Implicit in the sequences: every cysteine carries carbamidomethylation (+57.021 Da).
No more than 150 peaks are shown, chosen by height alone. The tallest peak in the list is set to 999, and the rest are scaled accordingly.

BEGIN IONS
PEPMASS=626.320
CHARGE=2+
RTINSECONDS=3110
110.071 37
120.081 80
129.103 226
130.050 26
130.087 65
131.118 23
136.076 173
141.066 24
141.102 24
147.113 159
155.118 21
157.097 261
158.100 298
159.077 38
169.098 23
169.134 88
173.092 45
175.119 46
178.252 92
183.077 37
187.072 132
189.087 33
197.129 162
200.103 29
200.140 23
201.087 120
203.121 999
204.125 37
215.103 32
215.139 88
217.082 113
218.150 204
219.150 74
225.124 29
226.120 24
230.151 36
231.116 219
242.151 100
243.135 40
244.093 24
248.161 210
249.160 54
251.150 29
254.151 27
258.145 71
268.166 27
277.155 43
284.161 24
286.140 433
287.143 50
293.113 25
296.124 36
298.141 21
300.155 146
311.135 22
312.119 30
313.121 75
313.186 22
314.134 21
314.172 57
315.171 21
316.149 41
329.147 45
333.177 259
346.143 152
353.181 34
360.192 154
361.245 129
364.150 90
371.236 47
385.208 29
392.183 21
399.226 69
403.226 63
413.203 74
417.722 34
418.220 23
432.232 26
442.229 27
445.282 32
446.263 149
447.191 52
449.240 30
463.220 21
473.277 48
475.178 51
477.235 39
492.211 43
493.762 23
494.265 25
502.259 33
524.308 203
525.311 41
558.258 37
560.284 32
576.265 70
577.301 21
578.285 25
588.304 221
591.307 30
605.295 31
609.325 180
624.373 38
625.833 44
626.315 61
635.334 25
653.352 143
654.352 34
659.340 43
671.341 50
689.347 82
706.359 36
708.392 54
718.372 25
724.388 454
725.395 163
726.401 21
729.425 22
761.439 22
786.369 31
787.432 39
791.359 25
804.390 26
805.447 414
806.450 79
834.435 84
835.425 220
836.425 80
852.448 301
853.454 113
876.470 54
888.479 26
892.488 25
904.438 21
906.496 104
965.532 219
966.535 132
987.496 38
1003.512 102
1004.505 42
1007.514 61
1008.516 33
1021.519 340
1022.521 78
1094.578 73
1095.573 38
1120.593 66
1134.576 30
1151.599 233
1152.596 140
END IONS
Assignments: [(147.11, "y_1 +K"), (218.15, "y_2 +A"), (333.18, "y_3 +N[+0.9840]"), (446.26, "y_4 +L"), (609.33, "y_5 +Y"), (708.39, "y_6 +V"), (805.45, "y_7 +P"), (403.23, "y_7++"), (906.50, "y_8 +T"), (1021.52, "y_9 +D"), (1120.59, "y_10 +V"), (231.12, "b_2 +MV"), (346.14, "b_3 +D"), (447.19, "b_4 +T"), (129.10, "y_1-H2O"), (130.09, "y_1-NH3"), (200.14, "y_2-H2O"), (316.15, "y_3-NH3"), (888.48, "y_8-H2O"), (1003.51, "y_9-H2O"), (502.26, "y_9-H2O++"), (203.12, "a_2"), (626.32, "p++"), (296.12, "internal DTP-H2O"), (300.16, "internal LN[+0.9840]A"), (314.13, "internal DTP"), (360.19, "internal PVY"), (392.18, "internal YLN[+0.9840]"), (413.20, "internal VDTP"), (463.22, "internal YLN[+0.9840]A"), (473.28, "internal PVYL"), (588.30, "internal PVYLN[+0.9840]"), (659.34, "internal PVYLN[+0.9840]A"), (136.08, "imm(Y)"), (204.13, "a_2 13C"), (806.45, "y_7 13C"), (1022.52, "y_9 13C")]
Suggested sequence: MVDTPVYLN[+0.9840]AK
ID confidence: 99%
Runners-up: none close
Mods: deamidation on N9; Chemical formula: C56H90N12O18S; Explained intensity: 39%; Cleavages seen: 10 of 10; Source protein: Citrate lyase (Moth_0400, Q2RLF5); Position in protein: 269-279; Protein's organism: Moorella thermoacetica; Neutral mass: 1250.625 Da; Order taken from the database: none

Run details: Species: Moorella thermoacetica ATCC 39073. Sample details: strain: ATCC 39073. For digestion, trypsin was used. For these measurements the instrument was Orbitrap Fusion Lumos and fragmentation was done by HCD.